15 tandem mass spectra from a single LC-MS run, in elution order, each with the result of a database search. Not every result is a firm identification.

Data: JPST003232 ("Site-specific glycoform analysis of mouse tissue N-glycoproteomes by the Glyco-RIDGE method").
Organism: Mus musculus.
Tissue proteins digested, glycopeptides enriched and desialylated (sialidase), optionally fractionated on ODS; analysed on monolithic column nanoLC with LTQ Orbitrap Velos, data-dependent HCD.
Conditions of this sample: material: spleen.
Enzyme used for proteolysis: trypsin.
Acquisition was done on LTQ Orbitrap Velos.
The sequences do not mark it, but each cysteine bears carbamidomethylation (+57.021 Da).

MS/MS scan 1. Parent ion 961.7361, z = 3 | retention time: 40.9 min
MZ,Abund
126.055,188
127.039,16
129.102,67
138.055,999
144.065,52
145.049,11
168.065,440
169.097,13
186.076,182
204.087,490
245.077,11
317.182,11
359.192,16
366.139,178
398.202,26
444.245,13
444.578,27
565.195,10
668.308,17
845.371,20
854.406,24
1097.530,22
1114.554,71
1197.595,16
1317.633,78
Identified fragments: 169.097 [b(2) +AP], 668.308 [b(6)], 854.406 [b(8) +SV], 129.102 [y(1)-H2O], 138.055 [ox HexNAc fragment], 144.065 [ox HexNAc fragment], 168.065 [ox HexNAc-2H2O], 186.076 [ox HexNAc-H2O], 204.087 [ox HexNAc], 366.139 [ox HexHexNAc], 1114.554 [Y0], 1317.633 [Y1]
Rank 1: APPICESVNK with an N-glycan of about 1769 Da, composition not settled 0.90
Measured neutral mass: 2882.186 Da

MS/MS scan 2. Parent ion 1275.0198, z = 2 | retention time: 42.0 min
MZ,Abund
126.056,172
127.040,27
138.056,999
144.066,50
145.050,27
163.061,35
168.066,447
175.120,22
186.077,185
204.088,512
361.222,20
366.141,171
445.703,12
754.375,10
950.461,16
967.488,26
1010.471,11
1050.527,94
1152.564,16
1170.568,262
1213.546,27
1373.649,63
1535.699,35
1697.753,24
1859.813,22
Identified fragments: 175.120 [y(1) +R], 361.222 [y(3) +VS], 754.375 [y(6) +YTE], 138.056 [ox HexNAc fragment], 144.066 [ox HexNAc fragment], 168.066 [ox HexNAc-2H2O], 186.077 [ox HexNAc-H2O], 204.088 [ox HexNAc], 366.141 [ox HexHexNAc], 967.488 [Y0], 1170.568 [Y1], 1373.649 [Y2], 1535.699 [Y3], 1697.753 [Y4], 1859.813 [Y5]
Rank 1: VN(HexNAc3Hex6)YTEVSR 0.90
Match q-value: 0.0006
Source protein: Alpha-N-acetylgalactosaminidase (Naga, Q9QWR8)
Measured neutral mass: 2548.025 Da
Residues whose order the peaks leave open: V1-N2, Y3-E5, V6-S7

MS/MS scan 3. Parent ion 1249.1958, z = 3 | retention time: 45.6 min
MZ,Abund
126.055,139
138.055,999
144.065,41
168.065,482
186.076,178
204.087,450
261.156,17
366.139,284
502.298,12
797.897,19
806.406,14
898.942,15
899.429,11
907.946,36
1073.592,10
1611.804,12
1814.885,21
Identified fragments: 261.156 [y(2) +NK], 502.298 [y(4) +QI], 1073.592 [y(11)], 138.055 [ox HexNAc fragment], 144.065 [ox HexNAc fragment], 168.065 [ox HexNAc-2H2O], 186.076 [ox HexNAc-H2O], 204.087 [ox HexNAc], 366.139 [ox HexHexNAc], 806.406 [Y0^2], 907.946 [Y1^2], 1611.804 [Y0], 1814.885 [Y1]
Rank 1: EASNHSSGAGLVQINK, glycosylated (about 2134 Da of glycan, composition uncertain) 0.90
Measured neutral mass: 3744.566 Da

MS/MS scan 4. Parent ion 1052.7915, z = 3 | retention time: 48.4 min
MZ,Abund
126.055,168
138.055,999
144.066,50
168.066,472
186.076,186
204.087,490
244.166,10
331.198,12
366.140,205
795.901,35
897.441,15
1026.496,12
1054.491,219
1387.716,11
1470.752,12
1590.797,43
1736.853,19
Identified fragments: none made
Rank 1: not identified
Measured neutral mass: 3155.353 Da

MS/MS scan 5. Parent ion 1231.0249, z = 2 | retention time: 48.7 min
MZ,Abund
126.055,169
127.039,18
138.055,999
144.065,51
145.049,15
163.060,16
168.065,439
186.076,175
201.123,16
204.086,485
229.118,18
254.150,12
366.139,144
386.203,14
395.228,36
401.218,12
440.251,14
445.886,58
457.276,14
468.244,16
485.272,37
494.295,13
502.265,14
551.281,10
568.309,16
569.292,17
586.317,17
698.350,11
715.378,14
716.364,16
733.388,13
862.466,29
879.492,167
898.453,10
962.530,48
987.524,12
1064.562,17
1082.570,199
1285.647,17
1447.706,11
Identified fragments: 395.228 [y(3) +TFK], 494.295 [y(4) +V], 386.203 [b(4)], 485.272 [b(5) +V], 586.317 [b(6) +T], 733.388 [b(7) +F], 254.150 [b(3)-H2O], 468.244 [b(5)-NH3], 568.309 [b(6)-H2O], 569.292 [b(6)-NH3], 715.378 [b(7)-H2O], 716.364 [b(7)-NH3], 457.276 [a(5)], 138.055 [ox HexNAc fragment], 144.065 [ox HexNAc fragment], 168.065 [ox HexNAc-2H2O], 186.076 [ox HexNAc-H2O], 204.086 [ox HexNAc], 366.139 [ox HexHexNAc], 440.251 [Y0^2], 879.492 [Y0], 1082.570 [Y1], 1285.647 [Y2], 1447.706 [Y3], 201.123 [internal-VT]
Rank 1: LASN(HexNAc3Hex6)VTFK 0.90
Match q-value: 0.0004
Source protein: Adhesion G protein-coupled receptor E5 (Adgre5, Q9Z0M6)
Measured neutral mass: 2460.035 Da
Residues whose order the peaks leave open: L1-N4

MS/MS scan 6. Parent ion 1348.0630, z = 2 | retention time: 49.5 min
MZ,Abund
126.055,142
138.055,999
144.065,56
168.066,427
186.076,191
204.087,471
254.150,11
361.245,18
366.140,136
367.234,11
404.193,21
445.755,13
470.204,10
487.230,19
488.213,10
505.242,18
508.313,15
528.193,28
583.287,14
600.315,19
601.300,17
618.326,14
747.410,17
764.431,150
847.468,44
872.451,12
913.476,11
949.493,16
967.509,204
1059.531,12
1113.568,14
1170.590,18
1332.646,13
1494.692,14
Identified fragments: 361.245 [y(3) +TLK], 508.313 [y(4) +F], 404.193 [b(4)], 505.242 [b(5) +T], 618.326 [b(6) +L], 487.230 [b(5)-H2O], 488.213 [b(5)-NH3], 600.315 [b(6)-H2O], 601.300 [b(6)-NH3], 138.055 [ox HexNAc fragment], 144.065 [ox HexNAc fragment], 168.066 [ox HexNAc-2H2O], 186.076 [ox HexNAc-H2O], 204.087 [ox HexNAc], 366.140 [ox HexHexNAc], 528.193 [ox Hex2HexNAc], 764.431 [Y0], 967.509 [Y1], 1113.568 [Y1+Fuc], 1170.590 [Y2], 1332.646 [Y3], 1494.692 [Y4]
Rank 1: AAN(HexNAc4Hex6Fuc1)FTLK 0.90
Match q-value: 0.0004
Measured neutral mass: 2694.111 Da
Residues whose order the peaks leave open: A1-N3

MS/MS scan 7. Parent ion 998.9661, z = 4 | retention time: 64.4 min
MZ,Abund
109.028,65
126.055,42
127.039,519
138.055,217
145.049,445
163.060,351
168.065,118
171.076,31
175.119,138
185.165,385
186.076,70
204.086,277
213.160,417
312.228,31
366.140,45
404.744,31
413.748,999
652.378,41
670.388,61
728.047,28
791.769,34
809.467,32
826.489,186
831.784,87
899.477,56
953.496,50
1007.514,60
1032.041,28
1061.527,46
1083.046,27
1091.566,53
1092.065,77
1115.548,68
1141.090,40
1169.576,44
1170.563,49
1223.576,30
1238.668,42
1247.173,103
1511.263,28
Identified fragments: 175.119 [y(1) +R], 826.489 [y(7)], 413.748 [y(7)^2], 213.160 [b(2) +IV], 312.228 [b(3) +V], 809.467 [y(7)-NH3], 404.744 [y(7)-H2O^2], 185.165 [a(2)], 138.055 [ox HexNAc fragment], 168.065 [ox HexNAc-2H2O], 186.076 [ox HexNAc-H2O], 204.086 [ox HexNAc], 366.140 [ox HexHexNAc], 831.784 [Y1^3], 899.477 [Y2^3], 953.496 [Y3^3], 1007.514 [Y4^3], 1061.527 [Y5^3], 1247.173 [Y1^2], 652.378 [internal-PTSPLR]
Rank 1: IVVPLNNREN(HexNAc2Hex8)ISDPTSPLRR 0.90
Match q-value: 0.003
Source protein: Immunoglobulin J chain (Jchain, P01592)
Measured neutral mass: 3991.835 Da
Residues whose order the peaks leave open: I1-V2, P4-D13, P14-R19

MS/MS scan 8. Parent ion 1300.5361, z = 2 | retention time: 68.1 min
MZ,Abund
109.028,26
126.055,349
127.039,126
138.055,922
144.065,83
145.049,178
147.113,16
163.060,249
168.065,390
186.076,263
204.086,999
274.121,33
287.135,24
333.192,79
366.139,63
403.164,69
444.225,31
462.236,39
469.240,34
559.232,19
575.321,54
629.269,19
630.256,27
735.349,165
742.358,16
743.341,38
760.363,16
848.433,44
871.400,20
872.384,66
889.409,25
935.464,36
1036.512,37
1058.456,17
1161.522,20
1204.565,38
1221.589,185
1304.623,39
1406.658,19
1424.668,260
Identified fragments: 147.113 [y(1) +K], 333.192 [y(2) +W], 462.236 [y(3) +E], 575.321 [y(4) +L], 735.349 [y(5) +C], 848.433 [y(6) +I], 935.464 [y(7) +S], 1036.512 [y(8) +T], 287.135 [b(3) +ANT], 760.363 [b(7)], 889.409 [b(8) +E], 444.225 [y(3)-H2O], 469.240 [b(5)-H2O], 629.269 [b(6)-H2O], 630.256 [b(6)-NH3], 742.358 [b(7)-H2O], 743.341 [b(7)-NH3], 871.400 [b(8)-H2O], 872.384 [b(8)-NH3], 1058.456 [b(9)-NH3], 138.055 [ox HexNAc fragment], 144.065 [ox HexNAc fragment], 168.065 [ox HexNAc-2H2O], 186.076 [ox HexNAc-H2O], 204.086 [ox HexNAc], 366.139 [ox HexHexNAc], 1221.589 [Y0], 1424.668 [Y1], 274.121 [internal-IC], 403.164 [internal-CLE]
Rank 1: AN(HexNAc2Hex6)TSICLEWK 0.90
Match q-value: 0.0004
Measured neutral mass: 2599.058 Da
Residues whose order the peaks leave open: A1-N2

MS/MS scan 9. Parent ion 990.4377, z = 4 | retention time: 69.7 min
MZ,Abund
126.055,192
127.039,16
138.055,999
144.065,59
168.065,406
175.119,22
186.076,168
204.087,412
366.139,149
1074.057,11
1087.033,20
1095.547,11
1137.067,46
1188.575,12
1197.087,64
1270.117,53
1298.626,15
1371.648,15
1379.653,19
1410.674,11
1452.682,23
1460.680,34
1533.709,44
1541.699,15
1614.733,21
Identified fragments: none made
Rank 1: not identified
Measured neutral mass: 3957.722 Da

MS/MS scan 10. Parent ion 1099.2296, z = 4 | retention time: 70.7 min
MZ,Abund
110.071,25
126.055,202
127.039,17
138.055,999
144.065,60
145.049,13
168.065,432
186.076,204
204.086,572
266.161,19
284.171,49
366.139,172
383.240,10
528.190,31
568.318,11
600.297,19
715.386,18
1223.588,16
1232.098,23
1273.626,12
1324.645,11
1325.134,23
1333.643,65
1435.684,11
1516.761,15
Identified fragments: 284.171 [y(2) +HK], 383.240 [y(3) +V], 568.318 [y(5) +NA], 715.386 [y(6) +F], 1516.761 [y(14)], 266.161 [y(2)-H2O], 138.055 [ox HexNAc fragment], 144.065 [ox HexNAc fragment], 168.065 [ox HexNAc-2H2O], 186.076 [ox HexNAc-H2O], 204.086 [ox HexNAc], 366.139 [ox HexHexNAc], 528.190 [ox Hex2HexNAc], 1232.098 [Y0^2], 1333.643 [Y1^2], 110.071 [Imm-H]
Rank 1: FQNSSFHVNSETGTLVFNAVHK, glycosylated (about 1931 Da of glycan, composition uncertain) 0.90
Measured neutral mass: 4392.889 Da

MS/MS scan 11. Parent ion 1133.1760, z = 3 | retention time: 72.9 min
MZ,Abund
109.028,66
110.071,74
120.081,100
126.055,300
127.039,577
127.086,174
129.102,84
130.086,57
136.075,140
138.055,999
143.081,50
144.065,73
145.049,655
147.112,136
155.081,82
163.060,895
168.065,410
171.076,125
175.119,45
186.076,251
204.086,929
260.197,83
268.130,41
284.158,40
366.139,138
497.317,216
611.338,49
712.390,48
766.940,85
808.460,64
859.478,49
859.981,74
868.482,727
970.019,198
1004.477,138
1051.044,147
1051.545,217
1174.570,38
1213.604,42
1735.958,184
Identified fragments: 147.112 [y(1) +K], 260.197 [y(2) +L], 611.338 [y(5) +TSY], 712.390 [y(6) +T], 497.317 [b(4)], 129.102 [y(1)-H2O], 130.086 [y(1)-NH3], 138.055 [ox HexNAc fragment], 144.065 [ox HexNAc fragment], 168.065 [ox HexNAc-2H2O], 186.076 [ox HexNAc-H2O], 204.086 [ox HexNAc], 366.139 [ox HexHexNAc], 766.940 [Y0^2], 868.482 [Y1^2], 970.019 [Y2^2], 1051.044 [Y3^2], 1735.958 [Y1], 136.075 [Imm-Y], 1051.545 [Y3^2 M+1]
Rank 1: RNILPN(HexNAc2Hex9)ITTSYLK 0.90
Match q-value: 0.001
Source protein: P2X purinoceptor 4 (P2rx4, Q9JJX6)
Measured neutral mass: 3396.506 Da
Residues whose order the peaks leave open: R1-L4, P5-I7, T9-Y11

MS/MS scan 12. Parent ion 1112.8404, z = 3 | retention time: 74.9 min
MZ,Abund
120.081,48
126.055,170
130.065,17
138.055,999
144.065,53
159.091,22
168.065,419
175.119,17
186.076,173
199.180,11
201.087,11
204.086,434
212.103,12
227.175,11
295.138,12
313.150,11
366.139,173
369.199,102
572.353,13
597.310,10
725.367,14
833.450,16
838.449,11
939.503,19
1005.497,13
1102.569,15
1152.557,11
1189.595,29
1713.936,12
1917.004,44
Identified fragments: 175.119 [y(1) +R], 369.199 [y(3) +GH], 597.310 [y(5) +LD], 725.367 [y(6) +Q], 838.449 [y(7) +L], 939.503 [y(8) +T], 1102.569 [y(9) +Y], 1189.595 [y(10) +S], 227.175 [b(2) +LL], 199.180 [a(2)], 138.055 [ox HexNAc fragment], 144.065 [ox HexNAc fragment], 168.065 [ox HexNAc-2H2O], 186.076 [ox HexNAc-H2O], 204.086 [ox HexNAc], 366.139 [ox HexHexNAc], 1713.936 [Y0], 1917.004 [Y1]
Rank 1: LLAN(HexNAc4Hex5)LSYTLQLDGHR 0.90
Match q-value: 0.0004
Source protein: Integrin alpha-L (Itgal, P24063)
Measured neutral mass: 3335.499 Da
Residues whose order the peaks leave open: A3-L5, L11-D12, G13-H14

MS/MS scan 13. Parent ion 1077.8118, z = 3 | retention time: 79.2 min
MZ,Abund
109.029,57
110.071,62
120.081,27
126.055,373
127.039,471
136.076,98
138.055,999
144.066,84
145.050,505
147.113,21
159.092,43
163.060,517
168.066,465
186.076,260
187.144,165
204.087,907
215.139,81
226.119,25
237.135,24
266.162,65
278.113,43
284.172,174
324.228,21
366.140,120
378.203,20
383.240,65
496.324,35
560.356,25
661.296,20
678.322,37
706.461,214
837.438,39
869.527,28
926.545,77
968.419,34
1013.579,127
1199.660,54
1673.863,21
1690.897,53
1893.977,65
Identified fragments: 147.113 [y(1) +K], 284.172 [y(2) +H], 383.240 [y(3) +V], 496.324 [y(4) +L], 706.461 [y(6) +PL], 869.527 [y(7) +Y], 926.545 [y(8) +G], 1013.579 [y(9) +S], 1199.660 [y(10) +W], 215.139 [b(2) +TI], 378.203 [b(3) +Y], 678.322 [b(5) +NW], 266.162 [y(2)-H2O], 661.296 [b(5)-NH3], 968.419 [b(8)-NH3], 187.144 [a(2)], 138.055 [ox HexNAc fragment], 144.066 [ox HexNAc fragment], 168.066 [ox HexNAc-2H2O], 186.076 [ox HexNAc-H2O], 204.087 [ox HexNAc], 366.140 [ox HexHexNAc], 1690.897 [Y0], 1893.977 [Y1], 237.135 [internal-VH], 278.113 [internal-YN], 324.228 [internal-PLL], 560.356 [internal-PLLVH], 110.071 [Imm-H], 136.076 [Imm-Y], 159.092 [Imm-W]
Rank 1: TIYN(HexNAc2Hex7)WSGYPLLVHK 0.90
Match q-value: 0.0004
Source protein: Phospholipase B-like 1 (Plbd1, Q8VCI0)
Measured neutral mass: 3230.414 Da
Residues whose order the peaks leave open: T1-I2, P9-L10

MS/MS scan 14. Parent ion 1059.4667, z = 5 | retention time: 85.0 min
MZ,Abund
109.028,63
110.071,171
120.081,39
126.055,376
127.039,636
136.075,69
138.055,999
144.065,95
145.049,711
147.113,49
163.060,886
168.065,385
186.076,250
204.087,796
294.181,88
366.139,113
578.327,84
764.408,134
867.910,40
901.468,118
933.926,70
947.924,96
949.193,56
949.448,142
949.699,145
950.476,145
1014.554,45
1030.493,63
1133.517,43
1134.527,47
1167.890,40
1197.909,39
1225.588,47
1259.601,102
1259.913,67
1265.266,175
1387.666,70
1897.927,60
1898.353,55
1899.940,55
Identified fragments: none made
Rank 1: unassigned
Measured neutral mass: 5292.297 Da

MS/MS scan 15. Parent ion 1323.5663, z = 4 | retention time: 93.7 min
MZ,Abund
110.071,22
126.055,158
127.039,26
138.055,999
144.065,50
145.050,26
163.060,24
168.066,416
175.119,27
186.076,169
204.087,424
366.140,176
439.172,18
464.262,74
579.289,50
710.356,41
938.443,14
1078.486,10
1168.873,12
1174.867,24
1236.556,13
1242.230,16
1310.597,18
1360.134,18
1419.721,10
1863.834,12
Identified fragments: none made
Rank 1: no reliable match
Measured neutral mass: 5290.236 Da